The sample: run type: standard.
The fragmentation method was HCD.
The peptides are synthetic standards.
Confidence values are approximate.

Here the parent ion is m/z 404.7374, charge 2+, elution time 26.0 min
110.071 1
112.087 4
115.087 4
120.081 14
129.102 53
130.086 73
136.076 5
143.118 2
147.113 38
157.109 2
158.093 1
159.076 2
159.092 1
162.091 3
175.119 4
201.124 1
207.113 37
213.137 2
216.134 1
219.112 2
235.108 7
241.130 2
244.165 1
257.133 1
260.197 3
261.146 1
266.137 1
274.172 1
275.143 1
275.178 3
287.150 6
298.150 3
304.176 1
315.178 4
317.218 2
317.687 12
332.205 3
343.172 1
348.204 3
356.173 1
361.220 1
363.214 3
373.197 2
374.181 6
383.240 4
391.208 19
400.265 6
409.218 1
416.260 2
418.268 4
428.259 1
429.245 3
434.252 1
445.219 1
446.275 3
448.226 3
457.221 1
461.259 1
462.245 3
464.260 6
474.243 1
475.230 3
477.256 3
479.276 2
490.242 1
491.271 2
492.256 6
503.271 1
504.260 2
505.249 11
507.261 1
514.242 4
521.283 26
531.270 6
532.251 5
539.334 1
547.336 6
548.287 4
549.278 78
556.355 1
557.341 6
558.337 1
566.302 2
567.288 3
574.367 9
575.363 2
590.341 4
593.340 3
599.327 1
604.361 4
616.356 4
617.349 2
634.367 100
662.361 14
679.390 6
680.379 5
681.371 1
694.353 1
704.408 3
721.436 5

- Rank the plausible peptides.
  #1 SFRTGIK (very strong, 99%)

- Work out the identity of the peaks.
  m/z 112.09: imm. R-NH3
m/z 120.08: imm. F
m/z 129.10: y1-H2O
m/z 130.09: y1-NH3
m/z 147.11: y1
m/z 159.08: int(TG)
m/z 201.12: y4-NH3²⁺
m/z 207.11: a2
m/z 235.11: b2
m/z 260.20: y2
m/z 266.14: b5-H2O²⁺
m/z 275.14: b5²⁺
m/z 304.18: int(FR)
m/z 315.18: int(RTG)
m/z 317.22: y3
m/z 361.22: y6²⁺
m/z 363.21: a3
m/z 373.20: b3-H2O
m/z 374.18: b3-NH3
m/z 391.21: b3
m/z 418.27: y4
m/z 428.26: int(RTGI)
m/z 462.25: int(FRTG)
m/z 464.26: a4
m/z 474.24: b4-H2O
m/z 475.23: b4-NH3
m/z 492.26: b4
m/z 521.28: a5
m/z 531.27: b5-H2O
m/z 532.25: b5-NH3
m/z 549.28: b5
m/z 556.36: y5-H2O
m/z 557.34: y5-NH3
m/z 574.37: y5
m/z 634.37: a6
m/z 662.36: b6
m/z 704.41: y6-NH3
m/z 721.44: y6

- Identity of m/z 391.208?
  Ion b3 is the peak at m/z 391.208: the first 3 residues (SFR), charge 1+.

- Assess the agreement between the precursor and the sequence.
  With a calculated m/z of 404.7374, the error comes to 0.0 ppm.

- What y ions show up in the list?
  y1, y2, y3, y4, y5 and y6.

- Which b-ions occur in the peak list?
  b2, b3, b4, b5 and b6.